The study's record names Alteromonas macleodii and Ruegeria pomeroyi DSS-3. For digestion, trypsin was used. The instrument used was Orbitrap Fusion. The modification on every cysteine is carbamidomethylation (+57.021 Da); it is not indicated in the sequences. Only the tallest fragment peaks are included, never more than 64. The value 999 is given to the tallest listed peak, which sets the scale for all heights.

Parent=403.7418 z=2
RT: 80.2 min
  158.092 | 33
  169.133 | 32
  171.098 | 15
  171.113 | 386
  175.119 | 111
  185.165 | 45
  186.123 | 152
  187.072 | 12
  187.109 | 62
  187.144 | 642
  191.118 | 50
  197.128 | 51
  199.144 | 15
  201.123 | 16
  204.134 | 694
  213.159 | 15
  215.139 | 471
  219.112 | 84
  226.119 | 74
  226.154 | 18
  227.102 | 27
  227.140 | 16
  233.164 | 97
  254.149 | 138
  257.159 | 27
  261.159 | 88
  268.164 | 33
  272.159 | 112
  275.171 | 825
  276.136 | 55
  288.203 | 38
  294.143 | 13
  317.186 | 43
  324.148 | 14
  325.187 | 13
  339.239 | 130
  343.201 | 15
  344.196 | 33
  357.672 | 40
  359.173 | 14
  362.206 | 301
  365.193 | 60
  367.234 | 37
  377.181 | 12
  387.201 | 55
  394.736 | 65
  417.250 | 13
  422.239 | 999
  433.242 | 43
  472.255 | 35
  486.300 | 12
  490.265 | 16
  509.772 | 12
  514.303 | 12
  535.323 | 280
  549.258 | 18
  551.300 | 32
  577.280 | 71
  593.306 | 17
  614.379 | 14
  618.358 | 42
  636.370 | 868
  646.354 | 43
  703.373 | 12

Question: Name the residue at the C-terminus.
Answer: Lysine, written K.

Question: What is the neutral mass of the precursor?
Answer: (m/z − 1.00728) × 2 = 805.469 Da.

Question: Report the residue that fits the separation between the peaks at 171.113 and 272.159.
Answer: Gap of 101.046 observed, consistent with residue mass 101.048 for threonine (T).

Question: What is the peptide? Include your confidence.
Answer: GITLFAGK [99%]

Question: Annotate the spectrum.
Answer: b2 171.113; y2-H2O 186.123; y2-NH3 187.109; internal IT-CO 187.144; internal FA-CO 191.118; internal IT-H2O 197.128; y2 204.134; internal IT 215.139; internal FA 219.112; internal LF-CO 233.164; b3-H2O 254.149; y3-H2O 257.159; internal LF 261.159; y5(2+) 268.164; b3 272.159; y3 275.171; internal FAG 276.136; internal TLF-H2O 344.196; internal TLF 362.206; b4-H2O 367.234; parent-H2O(2+) 394.736; y4 422.239; internal TLFA 433.242; b5-H2O 514.303; y5 535.323; y6-H2O 618.358; y6 636.370